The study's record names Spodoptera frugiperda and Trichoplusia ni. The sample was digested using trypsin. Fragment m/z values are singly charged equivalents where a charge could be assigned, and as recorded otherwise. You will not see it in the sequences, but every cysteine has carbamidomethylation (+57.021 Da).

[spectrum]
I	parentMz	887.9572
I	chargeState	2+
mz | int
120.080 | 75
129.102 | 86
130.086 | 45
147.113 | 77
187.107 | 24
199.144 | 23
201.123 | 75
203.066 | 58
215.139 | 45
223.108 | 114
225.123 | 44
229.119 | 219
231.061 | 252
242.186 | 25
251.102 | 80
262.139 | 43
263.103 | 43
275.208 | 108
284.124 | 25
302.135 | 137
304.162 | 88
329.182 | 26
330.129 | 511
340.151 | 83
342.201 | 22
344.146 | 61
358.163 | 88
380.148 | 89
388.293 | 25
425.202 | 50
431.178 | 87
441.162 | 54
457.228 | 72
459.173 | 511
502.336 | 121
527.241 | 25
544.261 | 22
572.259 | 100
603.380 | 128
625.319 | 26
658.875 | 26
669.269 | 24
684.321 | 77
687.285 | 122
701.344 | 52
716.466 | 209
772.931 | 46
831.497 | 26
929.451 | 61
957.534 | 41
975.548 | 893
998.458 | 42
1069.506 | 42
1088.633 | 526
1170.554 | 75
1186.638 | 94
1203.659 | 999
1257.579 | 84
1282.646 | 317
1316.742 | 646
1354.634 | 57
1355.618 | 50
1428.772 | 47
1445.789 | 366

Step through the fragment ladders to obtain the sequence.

A precursor at m/z 887.9572 with charge 2+ means a neutral mass of 1773.900 Da.

y series, reading in from the C-terminus, initial value water plus a proton (19.018):
y1 147.113: +128.095 = K
y2 275.208: +128.095 = K
y3 388.293: +113.085 = L/I
y4 502.336: +114.043 = N
y5 603.380: +101.044 = T
y6 716.466: +113.086 = L/I
y7 831.497: +115.031 = D
y9 975.548: +144.051 = possibly G + S
y10 1088.633: +113.085 = L/I
y11 1203.659: +115.026 = D
y12 1316.742: +113.083 = L/I
y13 1445.789: +129.047 = E
Beyond the last y ion, up to the whole peptide (MH+): 329.12 = a gap that this step does not resolve

The b series is read from the N-terminus and starts from a proton (1.007):
b2 231.061: +230.054 = perhaps D + D
b3 330.129: +99.068 = V
b4 459.173: +129.044 = E
b5 572.259: +113.086 = L/I
b6 687.285: +115.026 = D

That gives {230.054}VELDL{144.051}DLTNLKK; these steps do not settle the rest. L stands for leucine or isoleucine, which have the same mass.

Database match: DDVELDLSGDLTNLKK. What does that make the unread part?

The gap of 230.054 is DD, calculated 230.054.
The gap of 144.051 is SG, calculated 144.053.
Its calculated mass is 1773.900 Da, and the precursor gives 1773.900.

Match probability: 99%
Fragment matches: [(1203.659, "y11"), (975.548, "y9"), (1316.742, "y12"), (1088.633, "y10"), (330.129, "b3"), (459.173, "b4"), (1445.789, "y13"), (231.061, "b2"), (229.119, "int VE"), (716.466, "y6"), (302.135, "a3"), (603.380, "y5"), (687.285, "b6"), (502.336, "y4"), (275.208, "y2"), (572.259, "b5"), (1186.638, "y11-NH3"), (358.163, "int ELD"), (431.178, "a4"), (129.102, "y1-H2O"), (340.151, "int ELD-H2O"), (147.113, "y1"), (201.123, "int LS"), (457.228, "int DVEL"), (344.146, "int DVE"), (203.066, "a2"), (441.162, "b4-H2O"), (1428.772, "y13-NH3"), (772.931, "y14²⁺"), (130.086, "y1-NH3"), (215.139, "int LT"), (957.534, "y9-H2O"), (658.875, "y12²⁺"), (831.497, "y7"), (329.182, "int LTN"), (388.293, "y3"), (242.186, "int LK"), (669.269, "b6-H2O"), (544.261, "a5"), (342.201, "int VEL")]